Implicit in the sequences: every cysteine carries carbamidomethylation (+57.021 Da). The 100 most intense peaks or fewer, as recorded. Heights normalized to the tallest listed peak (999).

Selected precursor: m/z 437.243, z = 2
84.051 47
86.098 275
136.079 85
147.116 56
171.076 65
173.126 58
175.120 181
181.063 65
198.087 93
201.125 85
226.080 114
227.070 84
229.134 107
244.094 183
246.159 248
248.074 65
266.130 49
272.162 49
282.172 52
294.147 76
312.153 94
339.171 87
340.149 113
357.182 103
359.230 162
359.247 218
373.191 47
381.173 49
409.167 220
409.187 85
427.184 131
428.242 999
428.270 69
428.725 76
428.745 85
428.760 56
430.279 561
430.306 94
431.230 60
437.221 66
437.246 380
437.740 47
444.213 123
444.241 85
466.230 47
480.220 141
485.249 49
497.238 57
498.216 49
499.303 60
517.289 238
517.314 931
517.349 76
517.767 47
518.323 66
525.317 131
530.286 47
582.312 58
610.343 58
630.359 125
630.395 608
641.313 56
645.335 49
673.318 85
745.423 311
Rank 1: QDLSAIAR, confident
Formula: C36H64N12O13
Monoisotopic mass: 872.4716 Da
Share of listed intensity explained: 67%
Cleavages seen: 7 of 7
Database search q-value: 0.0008
Residues the ladder does not order: none
Identified fragments: Imm-L/I 86.098 | y1 175.120 | LS internal 201.125 | b2-H2O 226.080 | b2-NH3 227.070 | y2-NH3 229.134 | b2 244.094 | y2 246.159 | LSA internal 272.162 | b3-H2O 339.171 | b3-NH3 340.149 | b3 357.182 | y3 359.247 | b4-NH3 427.184 | precursor-H2O(2+) 428.242 | precursor-NH3(2+) 428.725 | precursor-H2O(2+) 13C 428.745 | y4 430.279 | precursor(2+) 437.246 | b4 444.213 | b5-H2O 497.238 | b5-NH3 498.216 | y5-H2O 499.303 | y5 517.314 | y6 630.395 | y7 745.423

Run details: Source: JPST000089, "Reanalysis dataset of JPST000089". This one is from Homo sapiens. Experimental condition: strain: TIG-120; material: dermal fibroblast cells. The protease here was trypsin. The mass spectrometer was TripleTOF 5600.